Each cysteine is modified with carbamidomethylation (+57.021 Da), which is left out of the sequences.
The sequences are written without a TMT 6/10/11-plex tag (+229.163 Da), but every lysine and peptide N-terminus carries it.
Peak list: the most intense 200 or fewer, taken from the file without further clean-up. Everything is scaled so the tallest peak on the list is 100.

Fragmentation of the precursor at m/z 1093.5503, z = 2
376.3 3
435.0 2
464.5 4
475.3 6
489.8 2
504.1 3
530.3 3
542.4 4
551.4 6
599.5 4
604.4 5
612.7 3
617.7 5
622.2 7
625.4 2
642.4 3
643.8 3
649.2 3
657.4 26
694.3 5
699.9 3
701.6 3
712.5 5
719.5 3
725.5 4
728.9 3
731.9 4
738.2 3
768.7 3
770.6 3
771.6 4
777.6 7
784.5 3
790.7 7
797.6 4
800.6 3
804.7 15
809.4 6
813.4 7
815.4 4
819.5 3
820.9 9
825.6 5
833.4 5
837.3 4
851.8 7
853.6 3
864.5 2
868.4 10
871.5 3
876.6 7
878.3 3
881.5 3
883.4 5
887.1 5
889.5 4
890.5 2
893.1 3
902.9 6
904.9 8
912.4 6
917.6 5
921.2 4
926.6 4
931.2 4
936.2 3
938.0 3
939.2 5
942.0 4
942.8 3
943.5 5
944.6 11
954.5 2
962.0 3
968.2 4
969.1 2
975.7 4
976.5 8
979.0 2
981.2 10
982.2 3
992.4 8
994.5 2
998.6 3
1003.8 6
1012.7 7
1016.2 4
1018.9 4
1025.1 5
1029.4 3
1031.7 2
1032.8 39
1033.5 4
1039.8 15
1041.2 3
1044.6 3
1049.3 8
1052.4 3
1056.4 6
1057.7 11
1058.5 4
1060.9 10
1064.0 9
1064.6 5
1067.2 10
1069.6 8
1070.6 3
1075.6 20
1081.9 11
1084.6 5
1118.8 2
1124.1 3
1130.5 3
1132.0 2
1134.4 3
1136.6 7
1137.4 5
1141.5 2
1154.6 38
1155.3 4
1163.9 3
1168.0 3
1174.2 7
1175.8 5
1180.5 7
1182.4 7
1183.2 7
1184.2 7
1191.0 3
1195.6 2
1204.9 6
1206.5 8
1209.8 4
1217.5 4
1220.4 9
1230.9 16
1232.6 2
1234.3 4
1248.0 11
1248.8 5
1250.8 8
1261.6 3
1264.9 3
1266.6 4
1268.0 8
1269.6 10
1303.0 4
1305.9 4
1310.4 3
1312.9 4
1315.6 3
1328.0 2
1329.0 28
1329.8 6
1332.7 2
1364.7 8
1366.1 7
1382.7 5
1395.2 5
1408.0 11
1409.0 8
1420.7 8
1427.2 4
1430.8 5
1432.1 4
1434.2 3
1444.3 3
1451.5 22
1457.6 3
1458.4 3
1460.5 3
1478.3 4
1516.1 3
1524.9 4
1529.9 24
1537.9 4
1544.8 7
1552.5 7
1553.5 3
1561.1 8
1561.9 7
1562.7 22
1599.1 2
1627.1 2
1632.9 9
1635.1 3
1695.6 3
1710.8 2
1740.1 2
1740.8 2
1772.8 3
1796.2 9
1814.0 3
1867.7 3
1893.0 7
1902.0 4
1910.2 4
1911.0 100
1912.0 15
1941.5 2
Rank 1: LAQDFLDSQNLSAYN(+0.98)TR
Confidence: 98%
PTMs: deamidation on N15
Chemical formula: C92[13C]4H149N24[15N]O33
Precursor error: +0.3 ppm
Intensity explained: 27%
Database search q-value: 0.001
Source protein: Dipeptidyl peptidase 3 (DPP3, Q9NY33)
Protein positions: 183-199
Species: Homo sapiens
Observed mass: 2185.086 Da
Residues the ladder does not order: L1-Q3, S8-N10, T16-R17
Peak labels:
b3	542.4
y5	625.4
b4	657.4
y6	712.5
b5	804.7
y7	825.6
b6	917.6
b7	1032.8
y10-H2O	1136.6
y10-H2O isotope	1137.4
y10	1154.6
y11	1269.6
y12-H2O	1364.7
y12	1382.7
y13	1529.9
b13	1632.9
b14	1796.2
b15-H2O	1893.0
b15	1911.0
b15 isotope	1912.0

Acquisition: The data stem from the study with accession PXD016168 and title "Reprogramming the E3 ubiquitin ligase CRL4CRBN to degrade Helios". Organism(s): Homo sapiens. Conditions of this sample: run type: fraction series; strain: Jurkat; material: cells; health: T-cell acute lymphoblastic leukemia cell line; time: 4 hours; tmt channels: vehicle (DMSO) x3, ALV1 1 µM, ALV2 1 µM; fraction: 18. Proteolytic enzyme: trypsin. Measured on Orbitrap Fusion Lumos (CID). Fragments were measured at unit resolution, so match them within 0.5 m/z.